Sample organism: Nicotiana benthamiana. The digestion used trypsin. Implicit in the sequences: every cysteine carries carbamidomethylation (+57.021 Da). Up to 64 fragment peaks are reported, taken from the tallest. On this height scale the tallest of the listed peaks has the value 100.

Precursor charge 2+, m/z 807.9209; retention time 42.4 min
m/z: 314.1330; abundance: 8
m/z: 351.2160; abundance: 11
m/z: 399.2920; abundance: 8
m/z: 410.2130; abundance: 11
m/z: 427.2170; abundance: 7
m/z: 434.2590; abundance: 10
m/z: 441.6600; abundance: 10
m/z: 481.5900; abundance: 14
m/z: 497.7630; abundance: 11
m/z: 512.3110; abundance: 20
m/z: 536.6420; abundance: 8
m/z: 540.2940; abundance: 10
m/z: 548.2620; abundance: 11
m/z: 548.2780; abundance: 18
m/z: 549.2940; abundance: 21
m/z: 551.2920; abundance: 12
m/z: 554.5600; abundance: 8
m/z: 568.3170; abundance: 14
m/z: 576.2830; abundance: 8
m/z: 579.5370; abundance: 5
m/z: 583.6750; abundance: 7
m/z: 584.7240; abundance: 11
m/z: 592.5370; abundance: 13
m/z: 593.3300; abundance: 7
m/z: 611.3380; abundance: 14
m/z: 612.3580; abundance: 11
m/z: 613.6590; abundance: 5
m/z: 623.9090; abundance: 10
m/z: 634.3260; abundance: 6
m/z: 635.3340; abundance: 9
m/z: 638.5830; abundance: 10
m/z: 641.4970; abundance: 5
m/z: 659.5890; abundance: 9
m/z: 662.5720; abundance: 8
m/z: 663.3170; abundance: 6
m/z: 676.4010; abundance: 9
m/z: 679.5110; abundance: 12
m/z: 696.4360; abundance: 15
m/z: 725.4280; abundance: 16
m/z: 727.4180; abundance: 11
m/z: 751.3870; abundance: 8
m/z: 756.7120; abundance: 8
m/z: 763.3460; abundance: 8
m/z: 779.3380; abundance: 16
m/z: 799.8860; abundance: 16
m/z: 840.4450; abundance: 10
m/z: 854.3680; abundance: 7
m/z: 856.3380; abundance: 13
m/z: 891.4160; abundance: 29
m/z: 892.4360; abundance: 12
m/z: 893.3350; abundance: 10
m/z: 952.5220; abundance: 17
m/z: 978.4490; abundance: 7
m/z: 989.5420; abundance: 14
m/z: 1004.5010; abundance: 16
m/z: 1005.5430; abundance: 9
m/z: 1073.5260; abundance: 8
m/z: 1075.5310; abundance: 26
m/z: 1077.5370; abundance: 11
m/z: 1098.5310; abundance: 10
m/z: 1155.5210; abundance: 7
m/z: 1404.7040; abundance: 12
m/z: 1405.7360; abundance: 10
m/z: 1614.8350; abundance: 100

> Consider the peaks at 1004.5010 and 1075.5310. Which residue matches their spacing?
Peak-to-peak difference 71.0300; matches alanine (A), residue mass 71.0371.

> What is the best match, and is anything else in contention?
LPTDIALLDDPEFR [0.99]

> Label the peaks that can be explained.
314.13: internal PTD; 427.22: b4+; 540.29: b5+; 548.28: y4+; 593.33: b6-H2O+; 611.34: b6+; 663.32: y5+; 751.39: y13++; 891.42: y7+; 952.52: b9+; 1004.50: y8+; 1075.53: y9+; 1404.70: y12+; 1614.84: precursor+

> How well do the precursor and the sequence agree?
Expected m/z 807.9223; deviation -1.8 ppm.